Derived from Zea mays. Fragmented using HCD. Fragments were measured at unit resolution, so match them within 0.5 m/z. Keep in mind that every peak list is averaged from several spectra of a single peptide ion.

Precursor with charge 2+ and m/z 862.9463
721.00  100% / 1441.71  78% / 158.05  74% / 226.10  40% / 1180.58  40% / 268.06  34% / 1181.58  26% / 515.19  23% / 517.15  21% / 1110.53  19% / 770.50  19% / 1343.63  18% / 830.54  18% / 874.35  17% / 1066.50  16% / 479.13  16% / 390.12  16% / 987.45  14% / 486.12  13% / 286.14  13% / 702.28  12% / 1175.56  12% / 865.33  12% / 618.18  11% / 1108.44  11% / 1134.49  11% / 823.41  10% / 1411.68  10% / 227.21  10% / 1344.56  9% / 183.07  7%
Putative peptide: NAVPYNENTYLLSVK - 90%
Mods: none; Chemical formula: C78H121N19O25; Cleavages seen: 5 of 14; Order taken from the database: N1-V3, E7-N8, T9-K15
Assigned peaks: 158.05 (a2+), 268.06 (b3-NH3+), 517.15 (a5+), 721.00 (y12++), 770.50 (y13++ or b7-H2O+), 823.41 (y7+), 874.35 (a8+), 1066.50 (y9+), 1180.58 (y10+), 1181.58 (y10+ 13C), 1343.63 (y11+), 1344.56 (y11+ 13C)